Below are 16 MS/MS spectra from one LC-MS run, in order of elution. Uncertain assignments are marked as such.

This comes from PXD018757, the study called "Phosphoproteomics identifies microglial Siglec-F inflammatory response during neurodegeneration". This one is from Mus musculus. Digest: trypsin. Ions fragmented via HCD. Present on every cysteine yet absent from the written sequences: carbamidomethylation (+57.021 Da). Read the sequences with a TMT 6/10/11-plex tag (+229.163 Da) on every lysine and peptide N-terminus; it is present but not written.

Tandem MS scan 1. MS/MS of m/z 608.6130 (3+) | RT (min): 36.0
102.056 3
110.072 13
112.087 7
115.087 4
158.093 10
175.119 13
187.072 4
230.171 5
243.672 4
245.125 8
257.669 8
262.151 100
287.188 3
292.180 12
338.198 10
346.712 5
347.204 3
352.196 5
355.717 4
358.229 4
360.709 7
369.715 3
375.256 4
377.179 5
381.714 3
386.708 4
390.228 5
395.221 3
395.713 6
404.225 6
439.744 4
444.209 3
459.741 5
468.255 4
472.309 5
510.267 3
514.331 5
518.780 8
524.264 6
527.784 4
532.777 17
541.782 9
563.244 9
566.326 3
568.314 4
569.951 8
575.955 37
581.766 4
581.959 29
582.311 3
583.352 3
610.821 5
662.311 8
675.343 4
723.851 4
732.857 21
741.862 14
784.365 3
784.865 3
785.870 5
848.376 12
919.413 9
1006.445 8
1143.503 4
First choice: QRS[Phospho]HSAGEVGEDSR
Match probability: 0.99
Monoisotopic mass: 1822.8162 Da
Measured neutral mass: 1822.817 Da
Stretches of unproven order: G7-E8, G10-E11
What each peak is:
mz,ion
102.056,immonium E
110.072,immonium H
112.087,immonium R-NH3
158.093,y1-NH3
175.119,y1
187.072,int GE
230.171,cleaved tag
245.125,y2-NH3
257.669,b2(2+)
262.151,y2
292.180,b3-H3PO4(2+)
358.229,b1
360.709,b4-H3PO4(2+)
377.179,y3
404.225,b5-H3PO4(2+)
439.744,b6-H3PO4(2+)
444.209,b5-H2O(2+)
468.255,b7-H3PO4(2+)
514.331,b2
532.777,b8-H3PO4(2+)
563.244,y5
575.955,p-H3PO4(3+)
581.766,b8(2+)
582.311,b9-H3PO4(2+)
583.352,b3-H3PO4
610.821,b10-H3PO4(2+)
662.311,y6
675.343,b11-H3PO4(2+)
732.857,b12-H3PO4(2+)
848.376,y8
919.413,y9
1006.445,y10
1143.503,y11

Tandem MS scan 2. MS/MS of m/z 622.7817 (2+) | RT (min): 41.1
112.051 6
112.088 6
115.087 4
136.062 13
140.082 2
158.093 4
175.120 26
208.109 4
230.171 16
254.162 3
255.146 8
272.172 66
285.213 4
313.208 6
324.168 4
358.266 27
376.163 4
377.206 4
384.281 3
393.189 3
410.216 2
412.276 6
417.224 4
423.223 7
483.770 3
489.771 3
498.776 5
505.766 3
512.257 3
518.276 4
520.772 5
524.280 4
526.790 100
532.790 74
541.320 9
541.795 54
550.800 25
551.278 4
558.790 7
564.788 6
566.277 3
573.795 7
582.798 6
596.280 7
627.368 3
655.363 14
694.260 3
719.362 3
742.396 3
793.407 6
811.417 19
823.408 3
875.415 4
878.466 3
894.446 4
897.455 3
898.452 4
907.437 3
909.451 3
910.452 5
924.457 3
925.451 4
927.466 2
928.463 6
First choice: M[Oxidation]VENSS[Phospho]PR
Match probability: 0.95
Monoisotopic mass: 1243.5471 Da
Measured neutral mass: 1243.549 Da
Stretches of unproven order: V2-N4, S5-S6
What each peak is:
mz,ion
112.088,immonium R-NH3
158.093,y1-NH3
175.120,y1
230.171,cleaved tag
254.162,y2-H2O
255.146,y2-NH3
272.172,y2
377.206,b1
412.276,b2-CH4SO
541.320,b3-CH4SO
573.795,p-H3PO4(2+)
655.363,b4-CH4SO
719.362,b4
742.396,b5-CH4SO
875.415,b6-H3PO4

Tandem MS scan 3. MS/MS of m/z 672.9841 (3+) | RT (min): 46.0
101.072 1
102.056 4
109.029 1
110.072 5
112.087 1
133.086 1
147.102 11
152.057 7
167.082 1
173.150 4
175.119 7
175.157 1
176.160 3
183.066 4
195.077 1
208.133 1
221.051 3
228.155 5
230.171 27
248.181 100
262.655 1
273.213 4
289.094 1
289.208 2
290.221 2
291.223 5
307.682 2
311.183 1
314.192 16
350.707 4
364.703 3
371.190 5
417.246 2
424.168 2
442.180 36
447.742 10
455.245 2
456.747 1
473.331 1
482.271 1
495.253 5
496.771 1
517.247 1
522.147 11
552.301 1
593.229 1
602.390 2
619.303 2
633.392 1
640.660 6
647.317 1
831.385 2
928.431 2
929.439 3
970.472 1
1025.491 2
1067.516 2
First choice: RNNNPS[Phospho]PPPDSDLER
Match probability: 0.90
Monoisotopic mass: 2015.9265 Da
Measured neutral mass: 2015.930 Da
Stretches of unproven order: R1-N3, P5-S6, P9-D10, S11-D12, L13-E14
What each peak is:
mz,ion
102.056,immonium E
112.087,immonium R-NH3
175.119,y1
230.171,cleaved tag
307.682,b3(2+)
364.703,b4(2+)
417.246,y3
447.742,b6-H3PO4(2+)
619.303,y5
831.385,y7
928.431,y8
1025.491,y9

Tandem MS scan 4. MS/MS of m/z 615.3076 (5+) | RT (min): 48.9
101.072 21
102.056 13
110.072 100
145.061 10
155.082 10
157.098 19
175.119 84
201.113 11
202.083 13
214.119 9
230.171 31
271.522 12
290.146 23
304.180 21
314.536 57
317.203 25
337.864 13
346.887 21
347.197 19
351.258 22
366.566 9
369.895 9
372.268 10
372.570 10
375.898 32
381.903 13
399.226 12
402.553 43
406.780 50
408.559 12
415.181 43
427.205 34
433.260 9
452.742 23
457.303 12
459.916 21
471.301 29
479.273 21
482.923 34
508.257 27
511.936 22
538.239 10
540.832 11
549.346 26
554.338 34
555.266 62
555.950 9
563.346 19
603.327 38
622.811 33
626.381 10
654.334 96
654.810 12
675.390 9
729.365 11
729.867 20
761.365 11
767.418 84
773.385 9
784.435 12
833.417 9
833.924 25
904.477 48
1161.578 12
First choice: KRS[Phospho]EPSPGSSGGVM[Oxidation]EQHLVQHDR
Match probability: 0.95
Monoisotopic mass: 3071.5014 Da
Measured neutral mass: 3071.502 Da
Stretches of unproven order: K1-R2, P5-S6, P7-G8, E15-Q16
What each peak is:
mz,ion
101.072,immonium Q
102.056,immonium E
110.072,immonium H
145.061,int GS
155.082,int PG
157.098,int GV
175.119,y1
202.083,int SGG
214.119,int GGV
230.171,cleaved tag
290.146,y2
304.180,b3(3+)
347.197,b4(3+)
372.268,b2(2+)
406.780,b3-H3PO4(2+)
408.559,b6(3+)
427.205,y3
452.742,y7(2+)
459.916,b8(3+)
471.301,b4-H3PO4(2+)
508.257,y8-NH3(2+)
538.239,y4-NH3
555.266,y4
555.950,b12(3+)
563.346,b6-H3PO4(2+)
603.327,b6-H2O(2+)
622.811,y10-CH4SO(2+)
654.334,y5
654.810,y10(2+)
729.365,y13-CH4SO(2+)
761.365,y13(2+)
767.418,y6
784.435,b12-H3PO4(2+)
833.417,b12(2+)
904.477,y7
1161.578,y9

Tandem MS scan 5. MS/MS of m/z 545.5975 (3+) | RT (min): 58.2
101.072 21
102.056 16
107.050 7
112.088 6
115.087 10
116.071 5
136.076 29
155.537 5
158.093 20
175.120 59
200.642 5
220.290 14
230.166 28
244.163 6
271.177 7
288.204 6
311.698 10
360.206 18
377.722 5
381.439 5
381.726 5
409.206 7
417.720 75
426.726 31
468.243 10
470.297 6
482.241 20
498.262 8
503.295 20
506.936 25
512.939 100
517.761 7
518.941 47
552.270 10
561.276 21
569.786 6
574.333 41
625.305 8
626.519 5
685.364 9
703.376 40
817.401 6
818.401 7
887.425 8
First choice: RTYS[Phospho]DEASQLR
Match probability: 0.98
Monoisotopic mass: 1633.7664 Da
Measured neutral mass: 1633.771 Da
Stretches of unproven order: R1-T2, Y3-S4, S8-Q9
What each peak is:
mz,ion
101.072,immonium Q
102.056,immonium E
112.088,immonium R-NH3
136.076,immonium Y
158.093,y1-NH3
175.120,y1
244.163,b2(2+)
271.177,y2-NH3
288.204,y2
360.206,b4-H3PO4(2+)
417.720,b5-H3PO4(2+)
470.297,b2-NH3
482.241,b6-H3PO4(2+)
503.295,y4
512.939,p-H3PO4(3+)
517.761,b7-H3PO4(2+)
561.276,b8-H3PO4(2+)
574.333,y5
625.305,b9-H3PO4(2+)
685.364,y6-H2O
703.376,y6
818.401,y7
887.425,y8-H3PO4

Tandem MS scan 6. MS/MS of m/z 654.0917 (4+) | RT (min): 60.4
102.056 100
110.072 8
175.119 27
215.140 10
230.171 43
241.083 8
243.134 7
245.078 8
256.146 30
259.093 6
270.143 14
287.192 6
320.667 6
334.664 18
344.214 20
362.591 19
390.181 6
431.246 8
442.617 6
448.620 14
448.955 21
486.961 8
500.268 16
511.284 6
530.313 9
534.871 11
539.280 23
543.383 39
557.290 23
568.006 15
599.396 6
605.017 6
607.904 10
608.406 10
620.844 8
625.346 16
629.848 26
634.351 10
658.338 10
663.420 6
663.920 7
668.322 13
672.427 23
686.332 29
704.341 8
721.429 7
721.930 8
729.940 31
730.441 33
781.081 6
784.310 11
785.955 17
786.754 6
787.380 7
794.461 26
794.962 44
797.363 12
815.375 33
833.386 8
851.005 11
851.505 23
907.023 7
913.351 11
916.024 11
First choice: GGSS[Phospho]GEELEDEEPVKKR
Match probability: 0.95
Monoisotopic mass: 2612.3303 Da
Measured neutral mass: 2612.338 Da
Stretches of unproven order: S4-E6, P13-K16
What each peak is:
mz,ion
102.056,immonium E
175.119,y1
215.140,int EL-CO
230.171,cleaved tag
241.083,int EE-H2O
243.134,int EL
245.078,int ED
259.093,int EE
287.192,b1
344.214,b2
362.591,y5(3+)
431.246,b3
448.620,y7(3+)
448.955,y7(3+) M+1
486.961,y8(3+)
500.268,b4-H3PO4
534.871,y5-NH3(2+)
543.383,y5(2+)
557.290,b5-H3PO4
599.396,y6-NH3(2+)
607.904,y6(2+)
608.406,y6(2+) M+1
663.420,y7-H2O(2+)
663.920,y7-H2O(2+) M+1
672.427,y7(2+)
686.332,b6-H3PO4
721.429,y8-NH3(2+)
721.930,y8-NH3(2+) M+1
729.940,y8(2+)
730.441,y8(2+) M+1
784.310,b6
785.955,y9-NH3(2+)
794.461,y9(2+)
794.962,y9(2+) M+1
815.375,b7-H3PO4
851.005,y10(2+)
913.351,b7

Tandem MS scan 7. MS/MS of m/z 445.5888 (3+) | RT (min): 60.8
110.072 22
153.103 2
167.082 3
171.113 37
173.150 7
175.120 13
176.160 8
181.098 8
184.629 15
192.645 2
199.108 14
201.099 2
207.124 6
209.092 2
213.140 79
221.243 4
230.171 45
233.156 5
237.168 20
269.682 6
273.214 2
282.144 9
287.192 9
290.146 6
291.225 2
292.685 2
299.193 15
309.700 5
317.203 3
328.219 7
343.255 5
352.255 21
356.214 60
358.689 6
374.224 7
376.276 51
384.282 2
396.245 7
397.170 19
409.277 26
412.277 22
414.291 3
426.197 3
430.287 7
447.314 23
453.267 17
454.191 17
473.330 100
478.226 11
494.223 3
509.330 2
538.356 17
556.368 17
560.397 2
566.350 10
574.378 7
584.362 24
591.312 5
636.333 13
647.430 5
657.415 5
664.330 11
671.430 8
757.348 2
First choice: GS[Phospho]PLPTPK
Match probability: 0.99
Monoisotopic mass: 1333.7412 Da
Measured neutral mass: 1333.745 Da
Stretches of unproven order: P3-L4
What each peak is:
mz,ion
230.171,cleaved tag
237.168,y2(2+)
287.192,b1
356.214,b2-H3PO4
376.276,y1
426.197,a2
453.267,b3-H3PO4
454.191,b2
473.330,y2
556.368,y3-H2O
566.350,b4-H3PO4
574.378,y3
636.333,a4
664.330,b4
671.430,y4

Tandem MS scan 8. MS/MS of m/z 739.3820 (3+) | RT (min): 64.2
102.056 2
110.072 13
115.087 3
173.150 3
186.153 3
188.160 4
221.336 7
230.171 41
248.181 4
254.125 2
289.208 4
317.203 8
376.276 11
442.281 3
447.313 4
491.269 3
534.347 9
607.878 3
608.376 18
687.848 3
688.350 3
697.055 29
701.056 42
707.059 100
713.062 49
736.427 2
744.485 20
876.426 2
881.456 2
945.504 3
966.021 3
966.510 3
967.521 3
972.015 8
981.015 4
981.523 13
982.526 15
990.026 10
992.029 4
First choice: SSSSS[Phospho]QESLNRPLSAK
Match probability: 0.50
Close rivals: SSSS[Phospho]SQESLNRPLSAK, probability 0.40
Same sequence; the site is what is uncertain.
Measured neutral mass: 2215.124 Da
What each peak is under the best match:
mz,ion
102.056,immonium E
230.171,cleaved tag
289.208,a1
317.203,b1
376.276,y1
442.281,y6-NH3(2+)
447.313,y2
491.269,b3
534.347,y3
607.878,y9(2+)
687.848,b11-H3PO4(2+)
688.350,b11-H3PO4(2+) M+1
736.427,y11(2+)
744.485,y5

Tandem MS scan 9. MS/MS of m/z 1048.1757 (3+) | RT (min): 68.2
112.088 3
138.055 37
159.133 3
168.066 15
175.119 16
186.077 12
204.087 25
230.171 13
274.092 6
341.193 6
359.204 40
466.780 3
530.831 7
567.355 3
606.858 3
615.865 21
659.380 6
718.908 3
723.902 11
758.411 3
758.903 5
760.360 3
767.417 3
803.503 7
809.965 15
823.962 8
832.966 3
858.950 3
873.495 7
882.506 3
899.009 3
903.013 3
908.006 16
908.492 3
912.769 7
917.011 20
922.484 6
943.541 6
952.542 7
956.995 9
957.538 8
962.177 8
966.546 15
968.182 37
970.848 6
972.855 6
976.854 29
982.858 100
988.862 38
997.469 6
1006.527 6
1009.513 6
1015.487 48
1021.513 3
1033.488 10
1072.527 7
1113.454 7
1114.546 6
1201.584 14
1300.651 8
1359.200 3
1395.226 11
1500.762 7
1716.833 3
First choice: SKETRTS[Phospho]SESIVSVPASSTSGS[Phospho]PSR
Match probability: 0.55
Close rivals: SKETRT[Phospho]SSESIVSVPASSTSGS[Phospho]PSR, probability 0.15; SKETRTS[Phospho]SESIVSVPASS[Phospho]TSGSPSR, probability 0.05
Same sequence; the site is what is uncertain.
Measured neutral mass: 3141.505 Da
What each peak is under the best match:
mz,ion
112.088,immonium R-NH3
175.119,y1
230.171,cleaved tag
341.193,y3-H2O
359.204,y3
530.831,b5(2+)
615.865,b7-H3PO4(2+)
659.380,b8-H3PO4(2+)
723.902,b9-H3PO4(2+)
760.360,y8-H3PO4
767.417,b10-H3PO4(2+)
803.503,b3
823.962,b11-H3PO4(2+)
873.495,b12-H3PO4(2+)
917.011,b13-H3PO4(2+)
922.484,b12(2+)
956.995,b13-H2O(2+)
966.546,b14-H3PO4(2+)
1006.527,b14-H2O(2+)
1015.487,y11-H3PO4
1113.454,y11
1114.546,y12-H3PO4
1201.584,y13-H3PO4
1300.651,y14-H3PO4
1500.762,y16-H3PO4
1716.833,y18-H3PO4

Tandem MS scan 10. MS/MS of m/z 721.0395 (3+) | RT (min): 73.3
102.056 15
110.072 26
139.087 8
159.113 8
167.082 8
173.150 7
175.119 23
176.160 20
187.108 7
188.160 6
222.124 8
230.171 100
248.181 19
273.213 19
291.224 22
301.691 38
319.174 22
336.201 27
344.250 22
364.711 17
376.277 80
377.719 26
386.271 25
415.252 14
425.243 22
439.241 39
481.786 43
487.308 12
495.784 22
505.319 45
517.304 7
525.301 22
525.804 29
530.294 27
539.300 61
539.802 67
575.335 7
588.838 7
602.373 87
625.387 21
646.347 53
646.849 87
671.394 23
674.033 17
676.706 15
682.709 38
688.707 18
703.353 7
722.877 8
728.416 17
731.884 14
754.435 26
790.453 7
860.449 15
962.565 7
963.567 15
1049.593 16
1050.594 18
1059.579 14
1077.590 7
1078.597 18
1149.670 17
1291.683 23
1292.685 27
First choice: RPYGSSLSVDTS[Phospho]PEK
Match probability: 0.98
Monoisotopic mass: 2160.0870 Da
Measured neutral mass: 2160.097 Da
Stretches of unproven order: P2-S6, T11-S12
What each peak is:
mz,ion
102.056,immonium E
230.171,cleaved tag
301.691,y3(2+)
336.201,y4-H3PO4(2+)
376.277,y1
386.271,b1
439.241,b6(2+)
487.308,y2-H2O
495.784,b7(2+)
505.319,y2
530.294,b8-H2O(2+)
539.300,b8(2+)
539.802,b8(2+) M+1
588.838,b9(2+)
602.373,y3
646.347,b10(2+)
671.394,y4-H3PO4
860.449,b6-NH3
1049.593,a8
1050.594,a8 M+1
1059.579,b8-H2O
1077.590,b8
1291.683,b10
1292.685,b10 M+1

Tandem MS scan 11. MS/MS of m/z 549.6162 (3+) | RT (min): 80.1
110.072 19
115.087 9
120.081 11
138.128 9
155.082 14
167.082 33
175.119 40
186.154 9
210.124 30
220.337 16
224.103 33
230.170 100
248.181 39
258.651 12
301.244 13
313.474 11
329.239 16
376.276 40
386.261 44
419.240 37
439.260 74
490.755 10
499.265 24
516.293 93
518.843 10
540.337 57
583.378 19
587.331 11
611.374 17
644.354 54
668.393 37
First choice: VGPGAGAS[Phospho]PGAPPFR
Match probability: 0.99
Monoisotopic mass: 1645.8180 Da
Measured neutral mass: 1645.827 Da
Stretches of unproven order: P3-G4, A7-P9, P13-F14
What each peak is:
mz,ion
120.081,immonium F
155.082,int GP
175.119,y1
210.124,y3(2+)
230.170,cleaved tag
258.651,y4(2+)
301.244,a1
329.239,b1
386.261,b2
419.240,y3
499.265,y4-NH3
516.293,y4
540.337,b4
583.378,a5
587.331,y5
611.374,b5
644.354,y6
668.393,b6

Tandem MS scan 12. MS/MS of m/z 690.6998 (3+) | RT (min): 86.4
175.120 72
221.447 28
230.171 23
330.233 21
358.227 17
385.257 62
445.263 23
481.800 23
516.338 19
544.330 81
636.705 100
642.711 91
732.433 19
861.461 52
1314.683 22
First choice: QSVPYGM[Oxidation]AAVIRS[Phospho]PLR
Match probability: 0.90
Monoisotopic mass: 2069.0696 Da
Measured neutral mass: 2069.078 Da
Stretches of unproven order: P4-G6, M7-S13, P14-L15
What each peak is:
mz,ion
175.120,y1
230.171,cleaved tag
330.233,a1
358.227,b1
385.257,y3
445.263,b2
516.338,a3
544.330,b3
861.461,b6

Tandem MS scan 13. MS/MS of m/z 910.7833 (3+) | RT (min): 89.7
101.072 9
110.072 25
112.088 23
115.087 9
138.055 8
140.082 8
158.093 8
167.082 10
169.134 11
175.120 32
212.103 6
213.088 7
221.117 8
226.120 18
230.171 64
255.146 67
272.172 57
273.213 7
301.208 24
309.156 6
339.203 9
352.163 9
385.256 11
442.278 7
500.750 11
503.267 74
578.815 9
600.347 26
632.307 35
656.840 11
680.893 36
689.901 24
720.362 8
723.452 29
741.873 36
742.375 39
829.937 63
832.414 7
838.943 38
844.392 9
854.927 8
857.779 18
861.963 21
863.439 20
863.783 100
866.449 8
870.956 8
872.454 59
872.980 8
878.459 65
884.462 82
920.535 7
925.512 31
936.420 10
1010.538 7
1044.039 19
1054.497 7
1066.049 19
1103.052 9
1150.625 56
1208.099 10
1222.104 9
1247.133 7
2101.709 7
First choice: ASDEPDRALQTS[Phospho]PQPVEGTGLPR
Match probability: 0.90
Close rivals: ASDEPDRALQT[Phospho]SPQPVEGTGLPR, probability 0.05
Same sequence; the site is what is uncertain.
Monoisotopic mass: 2729.3224 Da
Measured neutral mass: 2729.328 Da
Stretches of unproven order: S2-D3, P5-D6, A8-Q10, T11-S12, P13-Q14, P15-E17, G18-T19
What each peak is under the best match:
mz,ion
101.072,immonium Q
112.088,immonium R-NH3
158.093,y1-NH3
175.120,y1
230.171,cleaved tag
255.146,y2-NH3
272.172,y2
273.213,a1
301.208,b1
385.256,y3
442.278,y4
500.750,b7(2+)
503.267,b3
600.347,y6
632.307,b4
656.840,b10(2+)
741.873,b12-H3PO4(2+)
742.375,b12-H3PO4(2+) M+1
844.392,b6
925.512,y9
1054.497,b8-NH3
1150.625,y11

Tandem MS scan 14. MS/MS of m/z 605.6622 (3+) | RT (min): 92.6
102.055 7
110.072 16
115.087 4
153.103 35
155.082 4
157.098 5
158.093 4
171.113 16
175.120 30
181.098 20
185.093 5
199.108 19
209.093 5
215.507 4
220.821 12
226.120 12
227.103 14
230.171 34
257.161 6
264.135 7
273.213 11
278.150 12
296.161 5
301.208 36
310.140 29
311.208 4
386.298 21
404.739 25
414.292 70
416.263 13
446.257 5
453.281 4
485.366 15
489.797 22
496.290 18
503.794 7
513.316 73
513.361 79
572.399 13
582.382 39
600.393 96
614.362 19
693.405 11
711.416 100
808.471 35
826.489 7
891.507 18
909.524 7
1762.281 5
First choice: ALVSPET[Phospho]PPTPGALR
Match probability: 0.99
Monoisotopic mass: 1813.9542 Da
Measured neutral mass: 1813.965 Da
Stretches of unproven order: P5-E6, G12-L14
What each peak is:
mz,ion
102.055,immonium E
155.082,int PG
157.098,int SP-CO
158.093,y1-NH3
171.113,int PT-CO
175.120,y1
181.098,int PT-H2O
185.093,int SP
199.108,int PT
209.093,int PE-H2O
226.120,int PGA
227.103,int PE
230.171,cleaved tag
257.161,y5(2+)
273.213,a1
278.150,int PPT-H2O
296.161,int PPT
301.208,b1
386.298,a2
404.739,y8(2+)
414.292,b2
416.263,y4
446.257,y9-H3PO4(2+)
485.366,a3
496.290,y5-NH3
513.316,y5
513.361,b3
572.399,a4
582.382,b4-H2O
600.393,b4
614.362,y6
693.405,y7-H2O
711.416,y7
808.471,y8
826.489,b6
891.507,y9-H3PO4
909.524,b7-H3PO4

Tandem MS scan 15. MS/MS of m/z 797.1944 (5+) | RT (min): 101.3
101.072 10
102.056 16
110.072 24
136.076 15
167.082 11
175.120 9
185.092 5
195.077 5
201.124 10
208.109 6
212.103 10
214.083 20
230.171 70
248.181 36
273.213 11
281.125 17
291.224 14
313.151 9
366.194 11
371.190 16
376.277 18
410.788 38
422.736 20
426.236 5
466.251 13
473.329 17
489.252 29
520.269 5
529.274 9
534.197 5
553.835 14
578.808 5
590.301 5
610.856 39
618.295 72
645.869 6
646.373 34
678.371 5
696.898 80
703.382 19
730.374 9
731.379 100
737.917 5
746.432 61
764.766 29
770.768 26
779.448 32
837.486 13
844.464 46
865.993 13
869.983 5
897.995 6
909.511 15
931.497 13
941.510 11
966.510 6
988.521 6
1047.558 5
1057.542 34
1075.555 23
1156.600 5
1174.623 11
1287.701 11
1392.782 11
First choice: GSDELLSGSVLSS[Phospho]PNSNM[Oxidation]SGM[Oxidation]VVTANGNDSKK
Match probability: 0.65
Close rivals: GSDELLSGSVLS[Phospho]SPNSNM[Oxidation]SGM[Oxidation]VVTANGNDSKK, probability 0.15; GSDELLSGSVLSSPNS[Phospho]NM[Oxidation]SGM[Oxidation]VVTANGNDSKK, probability 0.15
Same sequence; the site is what is uncertain.
Measured neutral mass: 3980.936 Da
What each peak is under the best match:
mz,ion
102.056,immonium E
201.124,int LS
212.103,int PN
230.171,cleaved tag
376.277,y1
410.788,y3(2+)
489.252,b3
553.835,y6(2+)
590.301,a4
610.856,y7(2+)
618.295,b4
646.373,y8(2+)
696.898,y9(2+)
703.382,a5
731.379,b5
737.917,y10-NH3(2+)
746.432,y10(2+)
844.464,b6
865.993,y13-CH4SO(2+)
897.995,y13(2+)
909.511,y14-CH4SO(2+)
931.497,b7
941.510,y14(2+)
988.521,b8
1047.558,a9
1057.542,b9-H2O
1075.555,b9
1156.600,b10-H2O
1174.623,b10
1287.701,b11
1392.782,y9

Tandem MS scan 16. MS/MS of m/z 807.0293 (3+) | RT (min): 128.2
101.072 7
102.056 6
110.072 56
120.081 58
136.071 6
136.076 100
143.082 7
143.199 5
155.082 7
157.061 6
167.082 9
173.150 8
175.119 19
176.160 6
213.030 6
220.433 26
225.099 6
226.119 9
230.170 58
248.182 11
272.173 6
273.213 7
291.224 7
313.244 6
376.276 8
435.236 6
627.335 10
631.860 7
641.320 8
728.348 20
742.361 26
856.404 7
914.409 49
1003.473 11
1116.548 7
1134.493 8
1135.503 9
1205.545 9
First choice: YSFDGDYGALFQSHS[Phospho]YPR
Match probability: 0.85
Close rivals: YSFDGDYGALFQS[Phospho]HSYPR, probability 0.10
Same sequence; the site is what is uncertain.
Monoisotopic mass: 2418.0521 Da
Measured neutral mass: 2418.066 Da
Stretches of unproven order: Y1-F3, G5-D6, Y7-G8, L10-S15
What each peak is under the best match:
mz,ion
101.072,immonium Q
110.072,immonium H
120.081,immonium F
136.076,immonium Y
175.119,y1
225.099,int SH
230.170,cleaved tag
272.173,y2
435.236,y3
627.335,b3
641.320,y5-H3PO4
728.348,y6-H3PO4
742.361,b4
856.404,y7-H3PO4
914.409,b6
1003.473,y8-H3PO4
1116.548,y9-H3PO4
1134.493,b8
1135.503,b8 M+1
1205.545,b9